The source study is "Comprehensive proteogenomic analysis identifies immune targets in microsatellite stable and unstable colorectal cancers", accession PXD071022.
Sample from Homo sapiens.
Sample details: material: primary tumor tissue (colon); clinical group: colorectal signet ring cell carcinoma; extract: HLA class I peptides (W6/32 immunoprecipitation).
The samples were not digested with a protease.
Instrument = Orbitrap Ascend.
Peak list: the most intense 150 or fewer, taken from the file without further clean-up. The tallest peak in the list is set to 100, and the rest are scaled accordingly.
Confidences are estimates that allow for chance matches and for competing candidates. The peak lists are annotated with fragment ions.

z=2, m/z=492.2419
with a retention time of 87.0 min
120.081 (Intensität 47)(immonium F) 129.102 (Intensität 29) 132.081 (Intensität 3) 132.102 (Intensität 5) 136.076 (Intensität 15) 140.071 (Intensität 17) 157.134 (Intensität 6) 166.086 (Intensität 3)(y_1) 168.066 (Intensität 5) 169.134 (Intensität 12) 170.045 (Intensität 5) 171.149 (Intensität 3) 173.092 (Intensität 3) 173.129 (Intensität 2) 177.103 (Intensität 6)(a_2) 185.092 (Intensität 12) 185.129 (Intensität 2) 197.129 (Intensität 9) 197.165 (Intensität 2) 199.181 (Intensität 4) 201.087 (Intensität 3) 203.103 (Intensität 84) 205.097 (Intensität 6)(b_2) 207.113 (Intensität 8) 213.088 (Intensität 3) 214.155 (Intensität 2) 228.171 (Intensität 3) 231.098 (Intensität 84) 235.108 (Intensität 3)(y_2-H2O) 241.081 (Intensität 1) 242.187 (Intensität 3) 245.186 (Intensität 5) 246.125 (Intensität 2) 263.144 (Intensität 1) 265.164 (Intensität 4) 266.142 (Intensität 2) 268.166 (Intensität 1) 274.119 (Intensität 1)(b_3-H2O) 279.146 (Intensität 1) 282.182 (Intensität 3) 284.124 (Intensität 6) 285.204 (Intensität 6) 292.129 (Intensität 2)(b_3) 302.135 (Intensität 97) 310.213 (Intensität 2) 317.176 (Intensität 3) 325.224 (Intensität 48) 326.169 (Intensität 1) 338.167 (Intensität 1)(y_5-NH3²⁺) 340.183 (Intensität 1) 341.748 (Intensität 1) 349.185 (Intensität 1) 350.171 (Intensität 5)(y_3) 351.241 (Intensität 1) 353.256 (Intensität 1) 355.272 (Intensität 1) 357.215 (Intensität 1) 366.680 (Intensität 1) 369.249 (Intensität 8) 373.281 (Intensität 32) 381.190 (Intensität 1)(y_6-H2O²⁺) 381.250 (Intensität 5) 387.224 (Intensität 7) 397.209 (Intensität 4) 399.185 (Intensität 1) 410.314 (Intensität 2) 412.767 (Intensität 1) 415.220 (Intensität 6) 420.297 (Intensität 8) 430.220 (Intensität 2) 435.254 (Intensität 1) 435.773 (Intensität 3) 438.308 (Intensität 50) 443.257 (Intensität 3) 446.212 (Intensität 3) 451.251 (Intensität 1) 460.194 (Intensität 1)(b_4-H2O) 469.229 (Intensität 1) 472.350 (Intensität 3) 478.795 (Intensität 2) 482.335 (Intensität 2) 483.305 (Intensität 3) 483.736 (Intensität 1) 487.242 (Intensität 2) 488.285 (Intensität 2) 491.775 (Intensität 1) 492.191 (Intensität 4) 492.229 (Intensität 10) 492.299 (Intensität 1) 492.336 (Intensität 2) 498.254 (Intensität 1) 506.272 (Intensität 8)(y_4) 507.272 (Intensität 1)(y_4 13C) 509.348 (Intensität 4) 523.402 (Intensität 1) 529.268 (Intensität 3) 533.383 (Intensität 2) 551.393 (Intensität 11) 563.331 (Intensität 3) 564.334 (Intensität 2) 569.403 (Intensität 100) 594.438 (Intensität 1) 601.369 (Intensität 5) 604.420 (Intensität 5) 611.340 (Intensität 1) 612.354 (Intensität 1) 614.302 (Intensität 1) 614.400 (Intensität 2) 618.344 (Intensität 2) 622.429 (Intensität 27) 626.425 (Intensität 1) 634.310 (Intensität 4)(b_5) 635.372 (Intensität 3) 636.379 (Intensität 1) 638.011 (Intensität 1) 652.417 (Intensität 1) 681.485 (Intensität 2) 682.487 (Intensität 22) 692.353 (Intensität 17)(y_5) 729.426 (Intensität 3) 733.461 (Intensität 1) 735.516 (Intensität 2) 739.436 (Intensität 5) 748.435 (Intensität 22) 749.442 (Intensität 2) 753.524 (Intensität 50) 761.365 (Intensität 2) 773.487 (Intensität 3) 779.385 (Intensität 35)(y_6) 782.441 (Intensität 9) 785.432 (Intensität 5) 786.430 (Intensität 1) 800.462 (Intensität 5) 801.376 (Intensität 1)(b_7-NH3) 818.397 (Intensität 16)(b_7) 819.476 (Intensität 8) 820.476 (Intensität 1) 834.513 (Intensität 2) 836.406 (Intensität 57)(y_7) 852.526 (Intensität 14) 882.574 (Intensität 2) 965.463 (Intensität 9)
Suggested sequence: FGSWRPSF (near certain, 99%)
Modified residues: none
Calculated mass: 982.4661 Da
Precursor mass error: +3.2 ppm
Bonds covered: 6 of 7
Neutral mass: 982.469 Da
Residues whose order the peaks leave open: P6-S7
Likely interfering peptide: TEALPVKLI [z=2] - 132.102 is y_1, 231.098 is b_2, 245.186 is y_2, 302.135 is b_3, 373.281 is y_3, 415.220 is b_4, 472.350 is y_4, 569.403 is y_5, 611.340 is b_6, 682.487 is y_6, 739.436 is b_7, 753.524 is y_7, 852.526 is b_8